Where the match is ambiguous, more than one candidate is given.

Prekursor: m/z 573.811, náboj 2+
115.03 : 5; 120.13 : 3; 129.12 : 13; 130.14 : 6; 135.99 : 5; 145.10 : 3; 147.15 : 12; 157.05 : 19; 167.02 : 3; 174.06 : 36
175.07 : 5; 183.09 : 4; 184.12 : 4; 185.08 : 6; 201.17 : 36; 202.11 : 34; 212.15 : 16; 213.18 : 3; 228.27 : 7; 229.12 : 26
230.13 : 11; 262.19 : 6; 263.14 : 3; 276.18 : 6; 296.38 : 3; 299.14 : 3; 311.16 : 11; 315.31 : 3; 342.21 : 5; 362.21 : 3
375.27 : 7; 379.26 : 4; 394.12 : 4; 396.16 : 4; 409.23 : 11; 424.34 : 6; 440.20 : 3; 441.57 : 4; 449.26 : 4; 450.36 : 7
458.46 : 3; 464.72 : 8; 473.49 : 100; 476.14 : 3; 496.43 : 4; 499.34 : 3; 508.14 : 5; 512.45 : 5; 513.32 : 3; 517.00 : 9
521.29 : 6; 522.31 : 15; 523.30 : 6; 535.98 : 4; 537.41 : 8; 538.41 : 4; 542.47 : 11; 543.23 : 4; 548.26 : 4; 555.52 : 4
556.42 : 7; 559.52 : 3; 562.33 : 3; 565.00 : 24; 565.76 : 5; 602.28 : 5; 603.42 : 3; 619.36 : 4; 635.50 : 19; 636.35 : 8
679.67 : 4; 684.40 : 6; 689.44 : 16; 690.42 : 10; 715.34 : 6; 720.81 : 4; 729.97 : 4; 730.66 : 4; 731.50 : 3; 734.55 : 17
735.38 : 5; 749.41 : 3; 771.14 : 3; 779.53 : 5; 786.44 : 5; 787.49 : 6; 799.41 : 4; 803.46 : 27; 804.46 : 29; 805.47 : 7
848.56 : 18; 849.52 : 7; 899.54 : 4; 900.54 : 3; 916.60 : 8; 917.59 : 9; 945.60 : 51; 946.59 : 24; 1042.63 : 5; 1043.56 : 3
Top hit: NSPNVLLFDK (confidence 99%)
PTMs: none
Elemental formula: C52H83N13O16
Calculated mass: 1145.6081 Da
Share of listed intensity explained: 42%
Bond coverage: 9 of 9
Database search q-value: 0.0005
Protein: Uncharacterized protein (Ccel_0835, B8I8H9)
Observed mass: 1145.607 Da
Fragment matches: 147.15 -> y1, 262.19 -> y2, 409.23 -> y3, 522.31 -> y4, 635.50 -> y5, 734.55 -> y6, 848.56 -> y7, 945.60 -> y8, 473.49 -> y8(2+), 517.00 -> y9(2+), 299.14 -> b3, 129.12 -> y1-H2O, 184.12 -> b2-H2O, 185.08 -> b2-NH3, 396.16 -> b4-NH3, 174.06 -> a2, 565.00 -> p-H2O(2+), 120.13 -> imm(F), 523.30 -> y4 iso1, 636.35 -> y5 iso1, 735.38 -> y6 iso1, 849.52 -> y7 iso1, 946.59 -> y8 iso1

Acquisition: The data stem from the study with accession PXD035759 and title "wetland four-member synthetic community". Conditions of this sample: organism: Ruminiclostridium cellulolyticum + Desulfovibrio vulgaris + Methanospirillum hungatei + Methanosaeta concilii; strain: H10 + Hildenborough + JF-1 + GP6; material: cells (quad-culture cell pellet); medium: modified VM medium with 10 g/L cellulose. Digestion: trypsin. Spectra from LTQ Orbitrap Elite, fragmentation method HCD. MS2 resolution: low (0.5 m/z tolerance).